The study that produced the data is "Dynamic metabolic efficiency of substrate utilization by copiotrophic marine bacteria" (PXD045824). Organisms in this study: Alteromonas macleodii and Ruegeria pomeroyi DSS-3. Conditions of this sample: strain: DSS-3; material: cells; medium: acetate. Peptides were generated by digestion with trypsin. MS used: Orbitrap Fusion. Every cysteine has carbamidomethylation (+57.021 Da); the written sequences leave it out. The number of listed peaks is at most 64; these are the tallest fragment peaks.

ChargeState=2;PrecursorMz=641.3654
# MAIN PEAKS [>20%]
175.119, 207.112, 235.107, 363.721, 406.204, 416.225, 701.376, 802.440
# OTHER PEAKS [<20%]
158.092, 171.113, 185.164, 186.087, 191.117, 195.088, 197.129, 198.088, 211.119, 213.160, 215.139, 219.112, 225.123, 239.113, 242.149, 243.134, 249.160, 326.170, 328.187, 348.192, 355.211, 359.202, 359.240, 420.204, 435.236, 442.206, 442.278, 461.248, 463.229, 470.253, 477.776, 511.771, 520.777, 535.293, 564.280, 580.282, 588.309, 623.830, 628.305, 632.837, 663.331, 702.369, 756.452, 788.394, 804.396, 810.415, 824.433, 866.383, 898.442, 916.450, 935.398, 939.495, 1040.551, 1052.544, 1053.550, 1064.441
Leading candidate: VIDIDQRPIGR - probable, 95%
Molecular formula: C55H96N18O17
Calculated monoisotopic mass: 1280.7201 Da
Mass error: -3.0 ppm
Intensity explained: 19%
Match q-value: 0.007
From protein: UvrABC system protein A (uvrA, Q5LRB1)
Protein's organism: Ruegeria pomeroyi
Neutral mass: 1280.716 Da
Residues the ladder does not order: V1-I2, I4-D5, Q6-R7, P8-G10
Fragment ions: 363.72 is y6 2+, 175.12 is y1, 477.78 is y8 2+, 442.28 is y4, 185.16 is a2, 158.09 is y1-NH3, 328.19 is b3, 355.21 is y6-NH3 2+, 824.43 is y7-NH3, 1053.55 is y9-NH3 iso1, 213.16 is b2, 1052.54 is y9-NH3, 535.29 is y9 2+